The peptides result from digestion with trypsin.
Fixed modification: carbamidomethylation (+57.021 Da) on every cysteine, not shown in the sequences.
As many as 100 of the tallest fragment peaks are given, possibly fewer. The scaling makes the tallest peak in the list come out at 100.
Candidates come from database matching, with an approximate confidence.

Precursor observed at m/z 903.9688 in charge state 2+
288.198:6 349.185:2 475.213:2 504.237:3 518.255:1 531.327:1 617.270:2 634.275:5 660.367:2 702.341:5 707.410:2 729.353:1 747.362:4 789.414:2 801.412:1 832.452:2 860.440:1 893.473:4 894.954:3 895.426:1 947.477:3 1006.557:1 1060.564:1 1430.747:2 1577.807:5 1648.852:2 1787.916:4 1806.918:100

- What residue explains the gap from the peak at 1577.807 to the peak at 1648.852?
  It works out to 71.045, which fits alanine (A) (residue mass 71.037).

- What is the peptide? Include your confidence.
  SAAFQEIIDTAEKDLR
Assignment confidence: very likely
Other possibilities: none close

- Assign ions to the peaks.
  y_2 288.20, y_4 531.33, b_6 634.28, y_5 660.37, b_7-H2O 729.35, b_7 747.36, y_13++ 789.41, y_7 832.45, b_8 860.44, precursor-H2O++ 894.95, y_8 947.48, y_9 1060.56, y_12 1430.75, y_13 1577.81, y_14 1648.85, precursor 1806.92

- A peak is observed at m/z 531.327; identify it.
  The m/z 531.327 peak is y_4, meaning the last 4 residues (KDLR), charge 1+.

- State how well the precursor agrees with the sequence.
  Theory gives m/z 903.9652; the error is then +3.9 ppm.

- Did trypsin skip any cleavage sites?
  1 missed: after K13.

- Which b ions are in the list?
  b6, b7 and b8.